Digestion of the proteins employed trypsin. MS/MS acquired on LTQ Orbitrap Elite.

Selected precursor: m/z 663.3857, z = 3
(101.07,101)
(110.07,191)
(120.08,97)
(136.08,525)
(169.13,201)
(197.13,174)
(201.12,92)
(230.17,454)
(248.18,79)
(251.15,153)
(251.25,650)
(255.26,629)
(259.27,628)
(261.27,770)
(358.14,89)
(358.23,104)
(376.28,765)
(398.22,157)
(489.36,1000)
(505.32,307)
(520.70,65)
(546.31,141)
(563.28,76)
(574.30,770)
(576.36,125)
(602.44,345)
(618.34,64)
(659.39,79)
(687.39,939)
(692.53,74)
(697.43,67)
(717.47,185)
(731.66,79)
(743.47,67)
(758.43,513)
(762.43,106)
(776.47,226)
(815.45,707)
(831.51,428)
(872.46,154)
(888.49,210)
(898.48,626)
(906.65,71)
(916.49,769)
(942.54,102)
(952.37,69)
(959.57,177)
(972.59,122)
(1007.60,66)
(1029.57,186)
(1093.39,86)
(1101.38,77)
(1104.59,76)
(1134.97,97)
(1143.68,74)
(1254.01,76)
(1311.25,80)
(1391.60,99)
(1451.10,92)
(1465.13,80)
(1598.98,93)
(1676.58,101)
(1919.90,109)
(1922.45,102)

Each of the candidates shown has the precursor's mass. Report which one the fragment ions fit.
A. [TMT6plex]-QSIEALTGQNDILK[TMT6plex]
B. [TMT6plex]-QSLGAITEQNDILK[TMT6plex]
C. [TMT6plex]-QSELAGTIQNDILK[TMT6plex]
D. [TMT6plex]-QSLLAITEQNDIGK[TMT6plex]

C, peptide [TMT6plex]-QSELAGTIQNDILK[TMT6plex].

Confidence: confident
What each peak is: 376.28 = y1+ | 489.36 = y2+ | 602.44 = y3+ | 717.47 = y4+ | 831.51 = y5+ | 959.57 = y6+ | 358.23 = b1+ | 574.30 = b3+ | 687.39 = b4+ | 758.43 = b5+ | 815.45 = b6+ | 916.49 = b7+ | 1029.57 = b8+ | 942.54 = y6-NH3+ | 898.48 = b7-H2O+ | 546.31 = a3+ | 659.39 = a4+ | 888.49 = a7+ | 358.14 = int(QND) | 101.07 = imm Q | 230.17 = intact tag